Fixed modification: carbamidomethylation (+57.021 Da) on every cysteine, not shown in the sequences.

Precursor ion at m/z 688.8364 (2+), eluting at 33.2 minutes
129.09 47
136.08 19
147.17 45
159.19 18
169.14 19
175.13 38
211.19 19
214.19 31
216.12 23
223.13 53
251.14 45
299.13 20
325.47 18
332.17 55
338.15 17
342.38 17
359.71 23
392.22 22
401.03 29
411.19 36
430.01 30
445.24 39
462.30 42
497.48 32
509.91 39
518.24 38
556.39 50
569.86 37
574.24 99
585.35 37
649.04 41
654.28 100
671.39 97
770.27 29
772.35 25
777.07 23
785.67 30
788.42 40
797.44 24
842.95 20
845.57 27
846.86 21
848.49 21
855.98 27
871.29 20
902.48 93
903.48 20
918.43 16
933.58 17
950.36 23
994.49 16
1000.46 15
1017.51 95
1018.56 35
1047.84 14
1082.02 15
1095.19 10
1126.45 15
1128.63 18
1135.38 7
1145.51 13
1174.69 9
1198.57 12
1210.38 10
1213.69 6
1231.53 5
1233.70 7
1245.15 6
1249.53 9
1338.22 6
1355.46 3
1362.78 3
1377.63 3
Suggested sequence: GSSQDNTIELNAK
Probability correct: 99%
Mods: none
Calculated monoisotopic mass: 1375.6579 Da
Mass error: +0.2 ppm
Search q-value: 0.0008
Protein's organism: Danio rerio
Neutral mass: 1375.658 Da
Stretches of unproven order: G1-S3, T7-I8, N11-A12
Identified fragments: y5 at 574.24, y9 at 1017.51, y8 at 902.48, y3 at 332.17, y1-18 at 129.09, y1 at 147.17, y7 at 788.42, y4 at 445.24, y9 isotope at 1018.56, y8 isotope at 903.48, y10-17 at 1128.63, y9-17 at 1000.46, y10 at 1145.51, b12-17 at 1213.69

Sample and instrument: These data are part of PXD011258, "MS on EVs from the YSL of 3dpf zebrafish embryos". Sample from Danio rerio. Recorded for this sample: material: extracellular vesicles. The protein sample was treated with trypsin for digestion. Mass spectrometer: LTQ Orbitrap. Fragmentation method: HCD. Fragment m/z values are accurate only to about 0.5.